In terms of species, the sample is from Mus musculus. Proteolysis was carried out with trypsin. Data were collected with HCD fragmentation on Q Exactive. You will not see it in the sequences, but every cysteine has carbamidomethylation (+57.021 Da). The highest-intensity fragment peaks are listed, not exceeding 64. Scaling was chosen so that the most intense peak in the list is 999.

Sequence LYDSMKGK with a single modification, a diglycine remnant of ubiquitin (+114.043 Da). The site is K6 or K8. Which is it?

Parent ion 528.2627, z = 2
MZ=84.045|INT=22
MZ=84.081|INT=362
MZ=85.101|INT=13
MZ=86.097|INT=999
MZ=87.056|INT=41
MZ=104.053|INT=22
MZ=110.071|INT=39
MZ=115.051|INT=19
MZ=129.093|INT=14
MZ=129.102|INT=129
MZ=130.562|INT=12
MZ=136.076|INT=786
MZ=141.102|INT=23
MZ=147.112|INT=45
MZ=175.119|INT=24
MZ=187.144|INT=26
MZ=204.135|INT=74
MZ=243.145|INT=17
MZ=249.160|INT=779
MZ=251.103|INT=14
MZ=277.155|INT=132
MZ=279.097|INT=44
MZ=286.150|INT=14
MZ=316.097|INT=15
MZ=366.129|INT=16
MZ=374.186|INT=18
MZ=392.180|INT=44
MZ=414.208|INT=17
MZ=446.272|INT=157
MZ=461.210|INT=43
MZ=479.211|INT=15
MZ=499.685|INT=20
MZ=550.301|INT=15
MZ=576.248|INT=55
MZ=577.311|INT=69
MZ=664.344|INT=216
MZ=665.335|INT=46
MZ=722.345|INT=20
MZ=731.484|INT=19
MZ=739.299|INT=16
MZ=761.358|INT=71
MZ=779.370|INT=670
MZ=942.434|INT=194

The location is K6: LYDSMK(+114.04)GK. The observation of y1 at 147.112 and y2 at 204.135 is consistent with K6 and inconsistent with K8.

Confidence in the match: 99%
Assignments: [(84.081, "Imm-K-NH3"), (86.097, "Imm-L/I"), (104.053, "Imm-M"), (129.102, "y1-H2O"), (136.076, "Imm-Y"), (147.112, "y1"), (204.135, "y2"), (249.160, "a2"), (251.103, "YD-CO internal"), (277.155, "b2"), (279.097, "YD internal"), (366.129, "YDS internal"), (374.186, "MK(+114.04) internal"), (392.180, "b3"), (446.272, "y3"), (479.211, "b4"), (576.248, "DSMK(+114.04) internal"), (577.311, "y4"), (664.344, "y5"), (761.358, "y6-H2O"), (779.370, "y6"), (942.434, "y7")]